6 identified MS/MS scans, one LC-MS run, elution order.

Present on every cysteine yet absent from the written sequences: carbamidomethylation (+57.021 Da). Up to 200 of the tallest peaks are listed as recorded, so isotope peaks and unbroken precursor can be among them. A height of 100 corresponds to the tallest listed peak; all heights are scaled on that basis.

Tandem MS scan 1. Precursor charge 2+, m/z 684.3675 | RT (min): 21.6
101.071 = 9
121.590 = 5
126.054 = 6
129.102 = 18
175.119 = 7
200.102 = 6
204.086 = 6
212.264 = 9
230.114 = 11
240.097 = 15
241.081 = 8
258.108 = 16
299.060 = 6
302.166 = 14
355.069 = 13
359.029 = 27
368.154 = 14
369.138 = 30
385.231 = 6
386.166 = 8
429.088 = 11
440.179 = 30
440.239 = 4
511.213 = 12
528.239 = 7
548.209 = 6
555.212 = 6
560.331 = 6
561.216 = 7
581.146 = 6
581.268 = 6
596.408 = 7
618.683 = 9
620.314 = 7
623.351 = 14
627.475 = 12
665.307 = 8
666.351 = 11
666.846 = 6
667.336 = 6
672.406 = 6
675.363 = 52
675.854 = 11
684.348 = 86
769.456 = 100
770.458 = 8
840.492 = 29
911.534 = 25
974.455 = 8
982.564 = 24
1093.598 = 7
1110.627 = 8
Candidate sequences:
1. QEQAAAPGPAATKK: fairly high
Chemical formula: C58H98N18O20; Precursor mass error: -0.0 ppm
Peak assignments: 101.071 [a1]; 129.102 [y1-H2O]; 200.102 [internal QA]; 230.114 [a2]; 240.097 [b2-H2O]; 241.081 [b2-NH3]; 258.108 [b2]; 368.154 [b3-H2O]; 369.138 [b3-NH3]; 385.231 [y8²⁺]; 386.166 [b3]; 440.179 [b4-NH3]; 511.213 [b5-NH3]; 528.239 [b5]; 581.268 [b6-H2O]; 672.406 [y7]; 675.363 [p-H2O²⁺]; 675.854 [p-NH3²⁺]; 769.456 [y8]; 770.458 [y8 isotope]; 840.492 [y9]; 911.534 [y10]; 982.564 [y11]; 1093.598 [y12-NH3]; 1110.627 [y12]

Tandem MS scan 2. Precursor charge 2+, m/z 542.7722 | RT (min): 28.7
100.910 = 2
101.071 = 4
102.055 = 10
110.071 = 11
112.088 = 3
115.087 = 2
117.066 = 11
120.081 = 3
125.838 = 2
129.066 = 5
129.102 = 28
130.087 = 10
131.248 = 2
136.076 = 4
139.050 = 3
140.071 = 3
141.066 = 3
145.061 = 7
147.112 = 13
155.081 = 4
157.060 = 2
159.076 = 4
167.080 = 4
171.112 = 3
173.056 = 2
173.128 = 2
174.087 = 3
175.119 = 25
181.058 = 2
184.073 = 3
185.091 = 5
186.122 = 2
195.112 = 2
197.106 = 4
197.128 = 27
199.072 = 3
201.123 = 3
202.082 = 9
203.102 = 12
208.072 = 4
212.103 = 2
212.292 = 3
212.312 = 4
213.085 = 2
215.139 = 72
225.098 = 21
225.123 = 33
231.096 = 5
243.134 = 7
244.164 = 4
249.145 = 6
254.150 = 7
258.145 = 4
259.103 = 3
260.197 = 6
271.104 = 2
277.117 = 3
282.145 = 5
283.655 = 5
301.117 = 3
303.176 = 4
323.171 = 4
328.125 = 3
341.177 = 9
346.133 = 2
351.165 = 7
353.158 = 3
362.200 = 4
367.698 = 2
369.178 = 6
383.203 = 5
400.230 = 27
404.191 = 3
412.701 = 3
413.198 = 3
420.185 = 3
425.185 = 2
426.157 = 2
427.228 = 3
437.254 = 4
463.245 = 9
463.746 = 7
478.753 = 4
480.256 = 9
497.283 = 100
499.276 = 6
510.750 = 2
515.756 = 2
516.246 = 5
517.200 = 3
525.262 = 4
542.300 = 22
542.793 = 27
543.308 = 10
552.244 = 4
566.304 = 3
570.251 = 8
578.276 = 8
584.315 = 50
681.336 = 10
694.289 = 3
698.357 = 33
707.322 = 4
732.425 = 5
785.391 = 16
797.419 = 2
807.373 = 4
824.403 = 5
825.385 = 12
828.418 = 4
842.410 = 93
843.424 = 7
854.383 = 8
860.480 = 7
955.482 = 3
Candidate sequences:
1. ELGSNSPPQR: high
Chemical formula: C44H73N15O17; Precursor mass error: -1.0 ppm
Peak assignments: 101.071 [imm. Q]; 102.055 [a1]; 112.088 [imm. R-NH3]; 117.066 [internal GS-CO]; 145.061 [internal GS]; 167.080 [internal SP-H2O]; 171.112 [internal LG]; 174.087 [internal SN-CO]; 175.119 [y1]; 184.073 [internal SN-H2O]; 185.091 [internal SP]; 195.112 [internal PP]; 202.082 [internal SN]; 215.139 [a2]; 225.123 [b2-H2O]; 243.134 [b2]; 258.145 [internal LGS]; 259.103 [internal GSN]; 282.145 [b3-H2O]; 283.655 [y5-H2O²⁺]; 303.176 [y2]; 323.171 [internal PPQ]; 346.133 [internal GSNS]; 369.178 [b4-H2O]; 383.203 [y3-NH3]; 400.230 [y3]; 412.701 [y8-H2O²⁺]; 413.198 [y8-NH3²⁺]; 480.256 [y4-NH3]; 497.283 [y4]; 566.304 [y5-H2O]; 570.251 [b6-H2O]; 584.315 [y5]; 681.336 [y6-NH3]; 698.357 [y6]; 785.391 [y7]; 824.403 [y8-H2O]; 825.385 [y8-NH3]; 842.410 [y8]

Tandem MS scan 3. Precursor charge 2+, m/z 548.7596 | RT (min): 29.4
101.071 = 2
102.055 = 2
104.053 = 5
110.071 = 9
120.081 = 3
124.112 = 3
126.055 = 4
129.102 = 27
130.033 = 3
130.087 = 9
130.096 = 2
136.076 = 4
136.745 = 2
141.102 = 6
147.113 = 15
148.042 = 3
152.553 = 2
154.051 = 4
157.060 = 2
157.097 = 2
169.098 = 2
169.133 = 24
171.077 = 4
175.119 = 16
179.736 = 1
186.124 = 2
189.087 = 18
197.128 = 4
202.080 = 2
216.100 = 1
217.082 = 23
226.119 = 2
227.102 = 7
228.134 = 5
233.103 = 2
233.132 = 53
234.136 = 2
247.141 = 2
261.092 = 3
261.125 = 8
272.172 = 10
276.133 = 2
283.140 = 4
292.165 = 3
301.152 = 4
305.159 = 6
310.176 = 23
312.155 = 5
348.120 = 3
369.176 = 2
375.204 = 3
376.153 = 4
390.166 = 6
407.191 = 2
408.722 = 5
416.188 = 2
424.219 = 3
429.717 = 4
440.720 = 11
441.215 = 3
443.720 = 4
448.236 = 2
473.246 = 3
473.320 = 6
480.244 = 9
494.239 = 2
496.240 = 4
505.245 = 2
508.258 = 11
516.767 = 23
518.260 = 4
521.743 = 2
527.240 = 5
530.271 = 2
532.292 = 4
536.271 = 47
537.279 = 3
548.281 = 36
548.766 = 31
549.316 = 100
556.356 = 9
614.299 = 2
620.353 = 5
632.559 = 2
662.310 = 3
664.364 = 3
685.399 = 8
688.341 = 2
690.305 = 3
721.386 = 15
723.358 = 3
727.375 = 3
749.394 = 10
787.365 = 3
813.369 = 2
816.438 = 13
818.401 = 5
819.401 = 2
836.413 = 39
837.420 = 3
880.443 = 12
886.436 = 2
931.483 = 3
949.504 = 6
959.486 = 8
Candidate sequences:
1. SEMEM(ox)GLRK: high
Chemical formula: C43H77N13O16S2; Precursor mass error: -0.6 ppm
Peak assignments: 102.055 [imm. E]; 104.053 [imm. M]; 129.102 [y1-H2O]; 130.087 [y1-NH3]; 147.113 [y1]; 189.087 [a2]; 217.082 [b2]; 348.120 [b3]; 375.204 [y6²⁺]; 408.722 [y7-CH4SO²⁺]; 440.720 [y7²⁺]; 473.246 [y8-CH4SO²⁺]; 473.320 [y4]; 496.240 [y8-H2O²⁺]; 505.245 [y8²⁺]; 556.356 [y5-CH4SO]; 620.353 [y5]; 685.399 [y6-CH4SO]; 749.394 [y6]; 816.438 [y7-CH4SO]; 880.443 [y7]

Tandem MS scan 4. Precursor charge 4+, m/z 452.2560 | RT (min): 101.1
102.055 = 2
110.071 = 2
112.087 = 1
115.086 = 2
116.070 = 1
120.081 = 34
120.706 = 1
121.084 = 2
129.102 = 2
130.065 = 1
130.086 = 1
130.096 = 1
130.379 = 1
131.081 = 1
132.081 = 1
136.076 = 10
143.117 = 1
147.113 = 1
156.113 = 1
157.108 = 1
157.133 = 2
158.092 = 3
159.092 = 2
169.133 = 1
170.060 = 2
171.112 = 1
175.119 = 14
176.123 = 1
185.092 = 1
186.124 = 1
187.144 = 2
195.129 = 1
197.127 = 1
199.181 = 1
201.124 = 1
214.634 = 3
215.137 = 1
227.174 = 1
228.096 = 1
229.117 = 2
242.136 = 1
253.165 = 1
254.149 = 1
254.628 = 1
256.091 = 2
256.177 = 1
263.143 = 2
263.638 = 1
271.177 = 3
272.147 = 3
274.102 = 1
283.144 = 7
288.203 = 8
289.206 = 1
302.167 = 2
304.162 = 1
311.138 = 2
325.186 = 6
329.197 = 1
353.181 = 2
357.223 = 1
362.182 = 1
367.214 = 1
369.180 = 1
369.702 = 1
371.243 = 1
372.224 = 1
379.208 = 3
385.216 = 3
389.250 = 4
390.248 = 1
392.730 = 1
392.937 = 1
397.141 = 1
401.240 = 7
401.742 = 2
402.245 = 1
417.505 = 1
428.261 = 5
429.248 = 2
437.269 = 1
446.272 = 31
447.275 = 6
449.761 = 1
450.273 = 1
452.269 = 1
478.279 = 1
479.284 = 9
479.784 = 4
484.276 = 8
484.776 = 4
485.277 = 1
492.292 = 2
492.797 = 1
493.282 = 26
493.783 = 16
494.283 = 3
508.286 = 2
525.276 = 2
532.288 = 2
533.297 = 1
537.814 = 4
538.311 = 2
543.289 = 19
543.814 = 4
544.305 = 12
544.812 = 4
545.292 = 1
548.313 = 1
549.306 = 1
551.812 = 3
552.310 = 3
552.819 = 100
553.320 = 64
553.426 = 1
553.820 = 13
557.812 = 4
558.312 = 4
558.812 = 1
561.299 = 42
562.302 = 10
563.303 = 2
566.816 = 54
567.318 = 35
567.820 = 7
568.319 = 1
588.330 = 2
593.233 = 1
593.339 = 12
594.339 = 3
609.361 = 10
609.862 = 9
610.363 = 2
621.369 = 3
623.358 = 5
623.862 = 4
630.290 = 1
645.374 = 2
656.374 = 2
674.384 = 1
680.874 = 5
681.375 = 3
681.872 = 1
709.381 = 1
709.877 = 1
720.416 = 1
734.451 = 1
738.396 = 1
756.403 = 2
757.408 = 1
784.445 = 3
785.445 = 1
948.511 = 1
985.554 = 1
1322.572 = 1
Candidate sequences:
1. RVEFLRPSFIDGTIR: high
Chemical formula: C82H132N24O22; Precursor mass error: +0.1 ppm
Peak assignments: 102.055 [imm. E]; 112.087 [imm. R-NH3]; 120.081 [b2-NH3²⁺]; 157.108 [y1-H2O]; 158.092 [y1-NH3]; 175.119 [y1]; 176.123 [y1 isotope]; 185.092 [internal PS]; 186.124 [y3-H2O²⁺]; 187.144 [internal TI-CO]; 195.129 [y3²⁺]; 197.127 [internal TI-H2O]; 201.124 [internal VE-CO]; 214.634 [y4-H2O²⁺]; 215.137 [internal TI]; 229.117 [internal VE]; 256.091 [internal DGT-H2O]; 256.177 [b2]; 271.177 [y2-NH3]; 272.147 [y5-H2O²⁺]; 274.102 [internal DGT]; 288.203 [y2]; 289.206 [y2 isotope]; 357.223 [a3]; 371.243 [y3-H2O]; 372.224 [y3-NH3]; 385.216 [b3]; 389.250 [y3]; 392.730 [b6-NH3²⁺]; 401.240 [b6²⁺]; 401.742 [b6²⁺ isotope]; 402.245 [b6²⁺ 2nd isotope]; 428.261 [y4-H2O]; 429.248 [y4-NH3]; 446.272 [y4]; 447.275 [y4 isotope]; 449.761 [b7²⁺]; 484.276 [b8-H2O²⁺]; 484.776 [b8-H2O²⁺ isotope]; 485.277 [b8-H2O²⁺ 2nd isotope]; 493.282 [b8²⁺]; 493.783 [b8²⁺ isotope]; 494.283 [b8²⁺ 2nd isotope]; 532.288 [b4]; 533.297 [b4 isotope]; 543.289 [y5-H2O]; 557.812 [b9-H2O²⁺]; 558.312 [b9-H2O²⁺ isotope]; 558.812 [b9-H2O²⁺ 2nd isotope]; 561.299 [y5]; 562.302 [y5 isotope]; 563.303 [y5 2nd isotope]; 566.816 [b9²⁺]; 567.318 [b9²⁺ isotope]; 567.820 [b9²⁺ 2nd isotope]; 568.319 [b9²⁺ 3rd isotope]; 623.358 [b10²⁺]; 623.862 [b10²⁺ isotope]; 645.374 [b5]; 656.374 [y6-H2O]; 674.384 [y6]; 680.874 [b11²⁺]; 681.375 [b11²⁺ isotope]; 681.872 [b11²⁺ 2nd isotope]; 709.381 [b12²⁺]; 709.877 [b12²⁺ isotope]; 784.445 [b6-NH3]; 785.445 [b6-NH3 isotope]; 985.554 [b8]

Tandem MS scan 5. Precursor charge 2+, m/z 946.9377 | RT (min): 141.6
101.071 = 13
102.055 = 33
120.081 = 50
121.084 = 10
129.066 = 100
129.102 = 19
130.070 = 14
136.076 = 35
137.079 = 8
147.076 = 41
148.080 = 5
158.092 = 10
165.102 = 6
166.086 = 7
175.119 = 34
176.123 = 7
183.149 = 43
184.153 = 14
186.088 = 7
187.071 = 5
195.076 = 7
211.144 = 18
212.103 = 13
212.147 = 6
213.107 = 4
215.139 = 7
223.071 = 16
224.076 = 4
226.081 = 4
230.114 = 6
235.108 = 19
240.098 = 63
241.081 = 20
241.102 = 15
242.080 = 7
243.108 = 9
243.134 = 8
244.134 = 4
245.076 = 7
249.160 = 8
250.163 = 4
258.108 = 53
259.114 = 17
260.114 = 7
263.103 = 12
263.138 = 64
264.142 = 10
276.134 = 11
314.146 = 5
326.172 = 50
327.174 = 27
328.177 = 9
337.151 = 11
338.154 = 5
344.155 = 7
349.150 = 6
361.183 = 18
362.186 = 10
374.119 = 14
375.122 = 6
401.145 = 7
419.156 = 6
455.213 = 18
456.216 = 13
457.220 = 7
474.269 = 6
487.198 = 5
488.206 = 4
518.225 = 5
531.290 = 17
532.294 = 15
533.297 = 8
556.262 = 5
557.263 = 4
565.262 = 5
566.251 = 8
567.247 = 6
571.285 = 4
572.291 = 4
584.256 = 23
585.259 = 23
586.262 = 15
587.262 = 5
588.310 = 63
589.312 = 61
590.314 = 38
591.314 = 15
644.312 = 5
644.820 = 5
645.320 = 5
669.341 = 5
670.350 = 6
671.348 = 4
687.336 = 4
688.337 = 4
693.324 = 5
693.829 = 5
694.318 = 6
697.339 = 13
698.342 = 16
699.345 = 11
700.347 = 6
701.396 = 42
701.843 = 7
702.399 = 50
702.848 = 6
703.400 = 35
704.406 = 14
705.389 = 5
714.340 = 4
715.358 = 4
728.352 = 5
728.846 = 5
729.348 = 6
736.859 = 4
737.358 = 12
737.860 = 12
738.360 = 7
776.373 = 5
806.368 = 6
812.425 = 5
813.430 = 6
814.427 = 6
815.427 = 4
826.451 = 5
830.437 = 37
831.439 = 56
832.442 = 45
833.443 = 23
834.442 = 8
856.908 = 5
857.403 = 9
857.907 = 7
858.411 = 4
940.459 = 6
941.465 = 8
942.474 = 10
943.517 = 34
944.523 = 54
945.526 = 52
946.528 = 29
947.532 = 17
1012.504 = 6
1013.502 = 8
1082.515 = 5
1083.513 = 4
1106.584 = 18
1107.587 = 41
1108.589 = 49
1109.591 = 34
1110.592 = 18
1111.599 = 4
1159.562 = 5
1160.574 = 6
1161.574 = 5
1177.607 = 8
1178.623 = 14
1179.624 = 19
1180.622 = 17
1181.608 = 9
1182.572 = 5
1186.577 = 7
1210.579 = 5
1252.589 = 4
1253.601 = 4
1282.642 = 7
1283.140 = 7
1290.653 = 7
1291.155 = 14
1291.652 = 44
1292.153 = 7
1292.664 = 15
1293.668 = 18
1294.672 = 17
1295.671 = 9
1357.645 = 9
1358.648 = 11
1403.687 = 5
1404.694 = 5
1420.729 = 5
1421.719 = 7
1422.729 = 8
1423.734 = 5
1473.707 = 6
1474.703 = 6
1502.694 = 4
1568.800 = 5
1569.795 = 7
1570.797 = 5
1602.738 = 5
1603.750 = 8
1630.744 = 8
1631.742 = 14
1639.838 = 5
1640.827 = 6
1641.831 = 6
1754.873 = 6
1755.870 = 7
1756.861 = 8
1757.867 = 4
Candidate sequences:
1. DFSSVFQYLREEEPF: fairly high
Chemical formula: C88H121N19O28; Precursor mass error: -1.1 ppm
Peak assignments: 101.071 [imm. Q]; 102.055 [imm. E]; 120.081 [imm. F]; 121.084 [imm. F isotope]; 136.076 [imm. Y]; 137.079 [imm. Y isotope]; 166.086 [y1]; 235.108 [a2]; 263.103 [b2]; 263.138 [y2]; 264.142 [y2 isotope]; 419.156 [b4-H2O]; 518.225 [b5-H2O]; 806.368 [y6]; 1082.515 [y8]; 1083.513 [y8 isotope]; 1210.579 [y9]; 1357.645 [y10]; 1358.648 [y10 isotope]; 1602.738 [a13]; 1603.750 [a13 isotope]; 1630.744 [b13]; 1631.742 [b13 isotope]

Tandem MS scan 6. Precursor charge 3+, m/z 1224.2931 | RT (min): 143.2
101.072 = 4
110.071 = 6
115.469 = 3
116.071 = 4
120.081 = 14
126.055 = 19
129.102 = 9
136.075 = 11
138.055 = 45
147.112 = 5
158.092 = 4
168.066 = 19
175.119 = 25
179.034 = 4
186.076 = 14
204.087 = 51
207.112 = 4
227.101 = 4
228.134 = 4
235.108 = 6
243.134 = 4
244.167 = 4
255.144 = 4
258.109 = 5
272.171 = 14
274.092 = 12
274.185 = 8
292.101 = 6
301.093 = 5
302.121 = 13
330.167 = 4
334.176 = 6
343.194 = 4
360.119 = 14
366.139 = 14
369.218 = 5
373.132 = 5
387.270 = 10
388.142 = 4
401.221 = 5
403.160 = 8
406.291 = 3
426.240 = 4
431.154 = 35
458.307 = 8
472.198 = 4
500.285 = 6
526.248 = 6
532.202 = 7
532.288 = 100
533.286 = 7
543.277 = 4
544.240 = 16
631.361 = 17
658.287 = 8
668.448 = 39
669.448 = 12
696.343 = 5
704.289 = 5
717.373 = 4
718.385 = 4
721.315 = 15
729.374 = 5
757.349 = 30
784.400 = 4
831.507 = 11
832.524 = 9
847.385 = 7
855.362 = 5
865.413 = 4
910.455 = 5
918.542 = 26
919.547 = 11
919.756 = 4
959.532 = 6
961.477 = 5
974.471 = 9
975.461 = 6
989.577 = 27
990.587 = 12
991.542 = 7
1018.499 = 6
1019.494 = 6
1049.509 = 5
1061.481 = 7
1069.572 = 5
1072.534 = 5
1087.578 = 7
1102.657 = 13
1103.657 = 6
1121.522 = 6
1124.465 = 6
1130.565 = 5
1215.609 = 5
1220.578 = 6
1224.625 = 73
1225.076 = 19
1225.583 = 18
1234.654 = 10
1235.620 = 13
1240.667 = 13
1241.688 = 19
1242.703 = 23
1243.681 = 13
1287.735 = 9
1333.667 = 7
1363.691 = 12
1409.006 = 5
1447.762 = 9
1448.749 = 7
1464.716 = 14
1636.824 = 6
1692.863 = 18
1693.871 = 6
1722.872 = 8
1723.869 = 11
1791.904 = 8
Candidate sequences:
1. YAVNSADPGVFVLLACGTISSTCGQLASYPLALVR: high
Chemical formula: C163H260N42O50S2; Precursor mass error: +1.1 ppm
Peak assignments: 101.072 [imm. Q]; 120.081 [imm. F]; 136.075 [imm. Y]; 158.092 [y1-NH3]; 175.119 [y1]; 207.112 [a2]; 235.108 [b2]; 274.185 [y2]; 334.176 [b3]; 387.270 [y3]; 388.142 [internal NSAD]; 458.307 [y4]; 500.285 [internal PGVFV]; 668.448 [y6]; 669.448 [y6 isotope]; 704.289 [b7-NH3]; 721.315 [b7]; 831.507 [y7]; 918.542 [y8]; 919.547 [y8 isotope]; 974.471 [b10]; 989.577 [y9]; 990.587 [y9 isotope]; 1102.657 [y10]; 1103.657 [y10 isotope]; 1121.522 [b11]; 1220.578 [b12]; 1287.735 [y12]; 1333.667 [b13]; 1447.762 [y13]; 1722.872 [y16]; 1723.869 [y16 isotope]

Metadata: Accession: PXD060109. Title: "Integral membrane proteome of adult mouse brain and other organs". The origin of the sample is Mus musculus. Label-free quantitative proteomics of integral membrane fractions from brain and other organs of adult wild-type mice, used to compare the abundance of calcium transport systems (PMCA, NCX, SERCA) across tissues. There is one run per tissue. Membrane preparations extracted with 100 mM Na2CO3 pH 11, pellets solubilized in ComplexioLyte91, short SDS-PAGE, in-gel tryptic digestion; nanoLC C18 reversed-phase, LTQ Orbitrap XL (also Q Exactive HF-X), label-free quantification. Conditions of this sample: genotype: wild type; material: forebrain; extract: integral membrane fraction (carbonate-extracted); time: adult. The protease here was trypsin.